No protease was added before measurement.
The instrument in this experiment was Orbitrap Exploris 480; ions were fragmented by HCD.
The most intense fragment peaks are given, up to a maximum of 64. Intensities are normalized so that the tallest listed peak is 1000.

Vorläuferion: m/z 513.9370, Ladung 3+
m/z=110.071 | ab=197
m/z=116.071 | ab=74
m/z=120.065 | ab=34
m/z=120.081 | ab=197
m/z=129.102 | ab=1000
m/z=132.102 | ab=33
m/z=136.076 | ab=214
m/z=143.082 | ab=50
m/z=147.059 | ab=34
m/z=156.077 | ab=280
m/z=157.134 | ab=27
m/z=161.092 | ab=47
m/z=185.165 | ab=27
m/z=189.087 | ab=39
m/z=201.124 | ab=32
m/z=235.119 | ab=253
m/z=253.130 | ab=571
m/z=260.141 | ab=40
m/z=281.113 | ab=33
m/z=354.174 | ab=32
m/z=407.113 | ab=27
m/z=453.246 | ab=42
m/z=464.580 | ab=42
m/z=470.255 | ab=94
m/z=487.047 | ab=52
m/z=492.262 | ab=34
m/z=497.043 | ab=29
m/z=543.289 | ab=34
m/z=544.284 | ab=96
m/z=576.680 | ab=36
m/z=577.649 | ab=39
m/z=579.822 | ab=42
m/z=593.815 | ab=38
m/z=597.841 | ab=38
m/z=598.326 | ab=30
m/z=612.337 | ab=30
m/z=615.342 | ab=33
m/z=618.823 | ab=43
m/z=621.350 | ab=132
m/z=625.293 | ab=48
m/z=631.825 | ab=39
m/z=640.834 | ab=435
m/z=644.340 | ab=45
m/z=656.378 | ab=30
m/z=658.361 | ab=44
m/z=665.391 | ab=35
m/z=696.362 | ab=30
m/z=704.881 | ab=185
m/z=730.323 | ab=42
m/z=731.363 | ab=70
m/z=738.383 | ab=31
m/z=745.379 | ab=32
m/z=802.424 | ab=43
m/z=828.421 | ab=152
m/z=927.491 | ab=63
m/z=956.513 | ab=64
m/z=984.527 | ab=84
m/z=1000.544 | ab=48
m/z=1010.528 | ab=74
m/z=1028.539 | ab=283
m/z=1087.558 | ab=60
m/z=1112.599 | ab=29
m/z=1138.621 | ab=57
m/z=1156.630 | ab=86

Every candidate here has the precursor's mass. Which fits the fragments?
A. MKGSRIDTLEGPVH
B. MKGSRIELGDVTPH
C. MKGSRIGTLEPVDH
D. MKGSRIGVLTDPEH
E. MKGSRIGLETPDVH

Answer: B
b and y ions that find a matching peak: 4 for A, 14 for B, 4 for C, 5 for D and 4 for E.

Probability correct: 99%
Fragment annotation:
110.071 Imm-H
156.077 y_1+
235.119 y_2-H2O+
253.130 y_2+
260.141 b_2+
354.174 y_3+
453.246 y_4+
470.255 y_13+++
544.284 b_10++
593.815 b_11++
625.293 y_6+
631.825 y_12-H2O++
640.834 y_12++
644.340 b_12++
696.362 y_13-NH3++
704.881 y_13++
738.383 y_7+
802.424 b_7+
1087.558 b_10+